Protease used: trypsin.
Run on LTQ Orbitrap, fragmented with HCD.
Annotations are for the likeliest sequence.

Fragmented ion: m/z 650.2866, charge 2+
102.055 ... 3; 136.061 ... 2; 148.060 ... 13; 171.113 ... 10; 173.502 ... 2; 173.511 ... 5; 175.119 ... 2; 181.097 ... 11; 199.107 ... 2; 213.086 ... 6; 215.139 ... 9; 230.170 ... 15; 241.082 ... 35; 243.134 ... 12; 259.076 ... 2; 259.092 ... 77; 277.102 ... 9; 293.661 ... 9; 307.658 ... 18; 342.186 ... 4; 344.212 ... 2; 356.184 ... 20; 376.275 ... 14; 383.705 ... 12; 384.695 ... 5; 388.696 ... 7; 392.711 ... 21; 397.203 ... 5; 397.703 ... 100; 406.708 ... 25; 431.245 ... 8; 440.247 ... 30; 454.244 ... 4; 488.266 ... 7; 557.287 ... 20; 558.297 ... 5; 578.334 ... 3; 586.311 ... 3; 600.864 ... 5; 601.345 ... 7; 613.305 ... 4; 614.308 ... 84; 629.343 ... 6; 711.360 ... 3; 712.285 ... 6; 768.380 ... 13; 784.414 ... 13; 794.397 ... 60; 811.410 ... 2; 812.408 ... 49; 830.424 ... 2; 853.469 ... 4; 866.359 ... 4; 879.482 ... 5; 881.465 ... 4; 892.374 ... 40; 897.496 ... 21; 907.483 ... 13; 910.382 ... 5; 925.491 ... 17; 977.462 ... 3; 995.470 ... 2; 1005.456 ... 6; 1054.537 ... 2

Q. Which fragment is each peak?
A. 148.060 [y1], 277.102 [y2], 344.212 [b2], 431.245 [b3], 488.266 [b4], 712.285 [b6], 910.382 [b8], 259.092 [y2-H2O], 557.287 [b5-H3PO4], 614.308 [b6-H3PO4], 711.360 [b7-H3PO4], 812.408 [b8-H3PO4], 892.374 [b8-H2O], 925.491 [b9-H3PO4], 1005.456 [b9-H2O], 1054.537 [b10-H3PO4], 102.055 [imm. E], 230.170 [whole tag]

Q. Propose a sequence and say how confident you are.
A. [+229.1629]-GGSGS[+79.9663]GPTIEE (high)

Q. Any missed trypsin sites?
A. No missed sites.

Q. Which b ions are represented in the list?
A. b2, b3, b4, b6 and b8.